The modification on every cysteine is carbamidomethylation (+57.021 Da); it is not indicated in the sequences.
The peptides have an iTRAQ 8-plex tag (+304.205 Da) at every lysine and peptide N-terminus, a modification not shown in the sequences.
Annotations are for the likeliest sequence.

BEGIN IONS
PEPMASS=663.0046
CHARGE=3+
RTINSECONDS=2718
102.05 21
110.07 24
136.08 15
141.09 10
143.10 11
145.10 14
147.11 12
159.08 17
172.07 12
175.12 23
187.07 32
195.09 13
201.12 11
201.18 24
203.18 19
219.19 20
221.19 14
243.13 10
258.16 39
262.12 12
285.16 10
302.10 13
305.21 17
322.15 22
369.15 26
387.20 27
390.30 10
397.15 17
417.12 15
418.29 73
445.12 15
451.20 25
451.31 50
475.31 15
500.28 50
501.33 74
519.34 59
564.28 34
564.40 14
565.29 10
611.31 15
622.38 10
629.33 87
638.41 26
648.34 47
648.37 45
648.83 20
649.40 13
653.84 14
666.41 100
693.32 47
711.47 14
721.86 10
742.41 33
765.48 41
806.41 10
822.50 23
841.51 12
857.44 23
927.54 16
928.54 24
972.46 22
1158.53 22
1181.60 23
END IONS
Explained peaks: 666.41 is b(3), 629.33 is y(5)-CH4SO, 501.33 is b(2)-H2O, 418.29 is b(1), 519.34 is b(2), 500.28 is y(4)-CH4SO, 693.32 is y(5), 765.48 is b(4), 258.16 is y(2)-CH4SO, 564.28 is y(4), 742.41 is y(6)-CH4SO, 387.20 is y(3)-CH4SO, 638.41 is a(3), 451.20 is y(3), 822.50 is b(5), 175.12 is y(1), 1181.60 is b(8), 857.44 is y(7)-CH4SO, 322.15 is y(2), 972.46 is y(8)-CH4SO, 1158.53 is y(10)-CH4SO, 102.05 is immonium E, 305.21 is whole tag, 417.12 is internal GEDD, 302.10 is internal GED, 390.30 is a(1), 806.41 is y(6)
Best hit: LTFVGEDDIEIEM[+15.9949]R (99%)
Share of listed intensity explained: 59% | Bonds covered: 11 of 13 | Order not shown by the fragments: E6-D8

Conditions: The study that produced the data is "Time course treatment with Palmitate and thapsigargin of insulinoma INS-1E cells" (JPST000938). Taxon: Rattus rattus. Recorded for this sample: material: INS-1E insulinoma cells; strain: INS-1E. Cleavage enzyme: trypsin. Run on LTQ Orbitrap Velos, fragmented with HCD.